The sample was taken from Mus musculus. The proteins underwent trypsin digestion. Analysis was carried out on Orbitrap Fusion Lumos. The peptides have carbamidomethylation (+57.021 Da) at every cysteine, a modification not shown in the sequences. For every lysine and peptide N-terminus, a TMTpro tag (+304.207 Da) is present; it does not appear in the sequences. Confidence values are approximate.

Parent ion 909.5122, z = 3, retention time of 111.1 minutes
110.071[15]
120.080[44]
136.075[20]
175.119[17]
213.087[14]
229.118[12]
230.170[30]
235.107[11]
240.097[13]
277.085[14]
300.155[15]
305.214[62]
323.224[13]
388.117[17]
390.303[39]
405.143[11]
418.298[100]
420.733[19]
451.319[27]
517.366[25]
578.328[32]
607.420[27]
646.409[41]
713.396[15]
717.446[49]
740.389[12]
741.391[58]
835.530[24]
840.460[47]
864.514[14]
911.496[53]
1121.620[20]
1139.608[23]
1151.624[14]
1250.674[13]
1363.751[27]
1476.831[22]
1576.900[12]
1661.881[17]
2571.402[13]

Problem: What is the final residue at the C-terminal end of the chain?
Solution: Lysine (K)

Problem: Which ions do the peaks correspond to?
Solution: 120.080 = immonium F, 229.118 = VE internal, 300.155 = VEA internal, 305.214 = tag ion, 390.303 = a1, 418.298 = b1, 451.319 = y1, 517.366 = b2, 607.420 = y2, 646.409 = b3, 717.446 = b4, 835.530 = y4, 864.514 = b5, 1121.620 = y7, 1151.624 = b8, 1363.751 = y9, 1476.831 = y10

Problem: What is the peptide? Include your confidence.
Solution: IVEAFGTEVLLENGDIDRK (prob. 0.99)

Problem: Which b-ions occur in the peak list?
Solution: b1, b2, b3, b4, b5 and b8.

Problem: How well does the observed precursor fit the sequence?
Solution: Calculation gives m/z 909.5122, hence an error of 0.0 ppm.

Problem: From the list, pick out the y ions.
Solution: y1, y2, y4, y7, y9 and y10.